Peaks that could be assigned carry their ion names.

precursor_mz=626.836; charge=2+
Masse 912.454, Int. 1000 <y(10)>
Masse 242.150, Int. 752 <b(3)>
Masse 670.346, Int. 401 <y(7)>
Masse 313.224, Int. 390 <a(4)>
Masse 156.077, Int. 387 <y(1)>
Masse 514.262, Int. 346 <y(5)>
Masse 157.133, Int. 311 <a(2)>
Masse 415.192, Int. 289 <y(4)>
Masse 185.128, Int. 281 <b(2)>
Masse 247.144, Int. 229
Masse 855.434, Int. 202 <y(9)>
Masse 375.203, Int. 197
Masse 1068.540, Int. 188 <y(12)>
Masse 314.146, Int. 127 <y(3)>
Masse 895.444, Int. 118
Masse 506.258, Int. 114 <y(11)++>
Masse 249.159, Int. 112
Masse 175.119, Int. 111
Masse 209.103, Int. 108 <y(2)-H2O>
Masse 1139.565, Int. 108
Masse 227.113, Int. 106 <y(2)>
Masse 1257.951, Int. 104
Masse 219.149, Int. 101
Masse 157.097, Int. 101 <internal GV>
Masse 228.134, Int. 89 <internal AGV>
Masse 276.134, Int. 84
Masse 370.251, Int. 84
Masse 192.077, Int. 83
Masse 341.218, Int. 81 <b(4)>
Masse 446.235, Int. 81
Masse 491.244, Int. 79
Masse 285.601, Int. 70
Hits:
1. IAGVGGQGVVTSAH, confident, 99%
PTMs: none
Chemical formula: C53H89N17O18
Monoisotopic mass: 1251.6571 Da
Protein: Ferredoxin oxidoreductase gamma subunit (forG2, O67231)
Protein positions: 8-21
Taxon: Aquifex aeolicus
Specificity: one end was not made by the enzyme
Order not shown by the fragments: I1-A2, G6-Q7, G8-V9

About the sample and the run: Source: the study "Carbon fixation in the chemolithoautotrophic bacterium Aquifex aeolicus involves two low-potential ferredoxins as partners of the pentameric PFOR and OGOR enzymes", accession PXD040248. The sample derives from Aquifex aeolicus. Sample details: strain: VF5; material: cells; medium: SME mineral medium with thiosulfate under H2/CO2; time: late exponential phase; extract: total protein extract (5% SDS), S-Trap digestion. Digestion: trypsin. Data were collected with HCD fragmentation on Q Exactive.